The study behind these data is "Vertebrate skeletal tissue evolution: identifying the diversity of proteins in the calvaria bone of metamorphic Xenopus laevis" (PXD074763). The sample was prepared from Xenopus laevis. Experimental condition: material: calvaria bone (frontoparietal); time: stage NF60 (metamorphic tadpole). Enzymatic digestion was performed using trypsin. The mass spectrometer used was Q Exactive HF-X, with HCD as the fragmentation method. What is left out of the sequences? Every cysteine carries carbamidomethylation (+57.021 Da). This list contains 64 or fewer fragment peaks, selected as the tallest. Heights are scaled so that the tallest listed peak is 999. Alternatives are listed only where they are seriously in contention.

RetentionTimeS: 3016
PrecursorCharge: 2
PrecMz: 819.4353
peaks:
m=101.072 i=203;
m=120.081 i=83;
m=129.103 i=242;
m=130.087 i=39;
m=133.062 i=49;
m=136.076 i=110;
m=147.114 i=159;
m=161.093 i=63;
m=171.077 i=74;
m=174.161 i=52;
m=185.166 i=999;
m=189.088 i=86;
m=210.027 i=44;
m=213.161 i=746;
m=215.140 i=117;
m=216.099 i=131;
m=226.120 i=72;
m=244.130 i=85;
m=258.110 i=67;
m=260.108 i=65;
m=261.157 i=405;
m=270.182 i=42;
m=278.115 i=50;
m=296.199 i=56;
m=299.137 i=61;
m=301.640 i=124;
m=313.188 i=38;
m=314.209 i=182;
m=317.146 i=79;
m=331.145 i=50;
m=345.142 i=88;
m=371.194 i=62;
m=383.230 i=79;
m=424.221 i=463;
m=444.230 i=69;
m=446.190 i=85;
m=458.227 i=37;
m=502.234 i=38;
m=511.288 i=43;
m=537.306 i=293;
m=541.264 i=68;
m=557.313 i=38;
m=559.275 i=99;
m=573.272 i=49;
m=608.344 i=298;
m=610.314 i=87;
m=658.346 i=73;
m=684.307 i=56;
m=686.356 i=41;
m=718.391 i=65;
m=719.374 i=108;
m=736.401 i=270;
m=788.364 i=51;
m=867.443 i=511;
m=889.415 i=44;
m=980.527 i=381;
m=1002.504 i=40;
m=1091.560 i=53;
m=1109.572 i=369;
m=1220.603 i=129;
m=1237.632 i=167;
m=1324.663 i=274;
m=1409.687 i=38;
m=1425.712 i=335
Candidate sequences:
- VLTSQELMQALYNK: 0.99
PTMs: none
Intensity explained: 89%
Cleavages seen: 12 of 13
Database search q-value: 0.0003
From protein: Pentraxin family member (LOC108699321, A0A1L8FBB8)
Position in protein: 182-195
Species: Xenopus laevis
Residues the ladder does not order: V1-L2
Identified fragments:
  147.11 y1
  261.16 y2
  424.22 y3
  537.31 y4
  608.34 y5
  736.40 y6
  867.44 y7
  980.53 y8
  1109.57 y9
  1237.63 y10
  1324.66 y11
  1425.71 y12
  213.16 b2
  314.21 b3
  658.35 b6
  129.10 y1-H2O
  130.09 y1-NH3
  244.13 y2-NH3
  719.37 y6-NH3
  1091.56 y9-H2O
  1220.60 y10-NH3
  610.31 y10-H2O 2+
  296.20 b3-H2O
  383.23 b4-H2O
  511.29 b5-H2O
  185.17 a2
  161.09 internal TS-CO
  171.08 internal TS-H2O
  189.09 internal TS
  215.14 internal LT
  216.10 internal SQ
  258.11 internal QE
  260.11 internal MQ
  278.12 internal YN
  299.14 internal TSQ-H2O
  313.19 internal QAL
  317.15 internal TSQ
  331.15 internal MQA
  345.14 internal SQE
  371.19 internal QEL
  444.23 internal LMQA
  446.19 internal TSQE
  458.23 internal SQEL
  502.23 internal QELM
  101.07 imm(Q)
  136.08 imm(Y)